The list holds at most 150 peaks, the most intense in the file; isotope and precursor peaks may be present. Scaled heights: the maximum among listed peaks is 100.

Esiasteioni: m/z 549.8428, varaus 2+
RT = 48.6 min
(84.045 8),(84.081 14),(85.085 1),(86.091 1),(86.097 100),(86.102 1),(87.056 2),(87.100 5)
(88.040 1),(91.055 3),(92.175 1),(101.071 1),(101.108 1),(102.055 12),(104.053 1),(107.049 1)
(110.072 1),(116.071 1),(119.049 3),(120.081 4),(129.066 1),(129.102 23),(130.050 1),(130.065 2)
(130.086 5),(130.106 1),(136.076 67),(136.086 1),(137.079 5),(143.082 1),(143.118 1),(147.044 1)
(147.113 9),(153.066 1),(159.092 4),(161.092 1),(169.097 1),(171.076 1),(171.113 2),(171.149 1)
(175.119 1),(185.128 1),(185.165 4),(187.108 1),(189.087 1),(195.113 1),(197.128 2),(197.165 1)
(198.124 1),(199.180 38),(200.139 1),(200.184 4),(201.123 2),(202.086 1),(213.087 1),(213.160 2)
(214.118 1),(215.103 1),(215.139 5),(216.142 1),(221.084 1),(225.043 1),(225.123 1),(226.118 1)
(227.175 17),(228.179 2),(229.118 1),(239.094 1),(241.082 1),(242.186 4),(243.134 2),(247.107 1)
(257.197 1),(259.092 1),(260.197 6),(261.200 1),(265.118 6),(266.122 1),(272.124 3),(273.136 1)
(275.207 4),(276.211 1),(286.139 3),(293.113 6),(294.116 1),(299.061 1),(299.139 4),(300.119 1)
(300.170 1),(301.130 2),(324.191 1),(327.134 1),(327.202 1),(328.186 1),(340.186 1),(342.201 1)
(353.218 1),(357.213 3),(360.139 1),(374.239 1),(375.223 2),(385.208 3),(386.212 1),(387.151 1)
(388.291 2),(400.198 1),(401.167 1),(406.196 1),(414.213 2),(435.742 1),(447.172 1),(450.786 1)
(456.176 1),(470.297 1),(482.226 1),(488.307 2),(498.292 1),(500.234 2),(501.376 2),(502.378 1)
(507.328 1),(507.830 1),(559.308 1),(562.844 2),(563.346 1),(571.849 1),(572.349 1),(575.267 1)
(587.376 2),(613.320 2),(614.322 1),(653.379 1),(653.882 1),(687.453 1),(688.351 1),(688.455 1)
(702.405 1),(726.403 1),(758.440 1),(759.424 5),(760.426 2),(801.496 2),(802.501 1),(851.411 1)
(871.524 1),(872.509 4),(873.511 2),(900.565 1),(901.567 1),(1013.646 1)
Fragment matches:
y1 +K: 147.113
y2 +I: 260.197
y3 +N(+0.98): 375.223
y4 +I: 488.307
y5 +V: 587.376
y6 +D: 702.405
y7 +G: 759.424
y8 +I: 872.509
b2 +LL: 227.175
y1-H2O: 129.102
y1-NH3: 130.086
y2-H2O: 242.186
y3-H2O: 357.213
y4-H2O: 470.297
a2: 199.180
internal-IG-CO: 143.118
internal-IG: 171.113
internal-VI-CO: 185.165
internal-DV-CO: 187.108
internal-IN(+0.98)-CO: 201.123
internal-VI: 213.160
internal-DV: 215.103
internal-IN(+0.98): 229.118
internal-GDV: 272.124
internal-IGD: 286.139
internal-DVI: 328.186
internal-IN(+0.98)I: 342.201
internal-IGDV: 385.208
imm(K-NH3): 84.081
imm(L/I): 86.097
imm(D): 88.040
imm(K): 101.108
imm(K-NH3) 13C: 85.085
imm(L/I) 13C: 87.100
a2 13C: 200.184
b2 13C: 228.179
y2 13C: 261.200
internal-IGDV 13C: 386.212
y7 13C: 760.426
y8 13C: 873.511
Best match: LLIGDVIN(+0.98)IK
Conf.: 0.95
Modified residues: deamidation on N8
Molecular formula: C51H91N11O15
Calculated monoisotopic mass: 1097.6696 Da
Error: +1.3 ppm
Share of listed intensity explained: 55%
Backbone bonds with an ion: 8 of 9
Protein match: Cell wall lytic enzyme (VSAL_I1622, B6EMC4)
Species: Aliivibrio salmonicida

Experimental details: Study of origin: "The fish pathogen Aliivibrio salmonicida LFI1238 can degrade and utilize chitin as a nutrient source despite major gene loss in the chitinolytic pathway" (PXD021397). The sample derives from Aliivibrio salmonicida LFI1238. Sample details: strain: LFI1238; medium: minimal medium with 1% beta-chitin as sole carbon source; time: mid-exponential phase. Digestion was done with trypsin. Data were collected with HCD fragmentation on Q Exactive.